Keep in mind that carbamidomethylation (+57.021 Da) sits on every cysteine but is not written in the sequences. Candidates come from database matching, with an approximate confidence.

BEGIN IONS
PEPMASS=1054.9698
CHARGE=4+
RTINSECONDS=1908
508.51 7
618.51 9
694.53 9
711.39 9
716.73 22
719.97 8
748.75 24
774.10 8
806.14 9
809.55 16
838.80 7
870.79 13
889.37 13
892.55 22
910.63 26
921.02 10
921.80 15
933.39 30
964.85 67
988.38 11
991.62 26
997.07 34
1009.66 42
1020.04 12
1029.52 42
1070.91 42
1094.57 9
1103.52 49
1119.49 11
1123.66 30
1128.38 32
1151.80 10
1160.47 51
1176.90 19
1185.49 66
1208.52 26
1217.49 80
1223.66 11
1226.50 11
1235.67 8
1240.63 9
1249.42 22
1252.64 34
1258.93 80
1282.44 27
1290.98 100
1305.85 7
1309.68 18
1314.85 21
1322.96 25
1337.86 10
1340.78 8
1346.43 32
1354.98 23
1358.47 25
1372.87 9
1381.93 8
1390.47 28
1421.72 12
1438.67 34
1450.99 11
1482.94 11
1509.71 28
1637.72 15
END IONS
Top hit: VVDEHNDTVNEGEAQFNDFESTEDM[Oxidation]LGSARENIPVHR
Estimated confidence: 99%
Chemical formula: C175H266N52O68S
Monoisotopic mass: 4215.8676 Da
Share of listed intensity explained: 51%
Backbone bonds with an ion: 17 of 36
Neutral mass: 4215.850 Da
Order not shown by the fragments: V1-N6, D18-E20, E23-D24, M25-I33, P34-R37
Annotated peaks:
y4	508.51
b6	694.53
b13++	719.97
y13++	748.75
y20+++	774.10
y14++ or y21-H2O+++	806.14
b7	809.55
y15++	870.79
b8-H2O	892.55
b8	910.63
y16++	921.02
y17++	964.85
b9-H2O	991.62
b9	1009.66
y29+++	1103.52
b10	1123.66
y20++	1160.47
y21++	1217.49
b11	1252.64
y22++	1290.98
b12	1309.68
y23++	1354.98
y24++	1390.47
b13-NH3	1421.72
b13	1438.67
b14	1509.71
b15	1637.72

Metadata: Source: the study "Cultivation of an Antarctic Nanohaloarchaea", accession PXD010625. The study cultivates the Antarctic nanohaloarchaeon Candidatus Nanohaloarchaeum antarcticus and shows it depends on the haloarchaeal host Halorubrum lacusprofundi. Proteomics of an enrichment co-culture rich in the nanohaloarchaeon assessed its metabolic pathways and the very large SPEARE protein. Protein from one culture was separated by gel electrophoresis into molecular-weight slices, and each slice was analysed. Sample conditions: run type: fraction series; organism: Candidatus Nanohaloarchaeum antarcticus with Halorubrum lacusprofundi (enrichment co-culture); material: cells (whole cell protein extract); extract: SDS-PAGE gel slice, in-gel trypsin digest; fraction: gel slice below 52 kDa. enzyme=trypsin. Data were collected on Orbitrap Fusion Lumos. Fragments were measured at unit resolution, so match them within 0.5 m/z.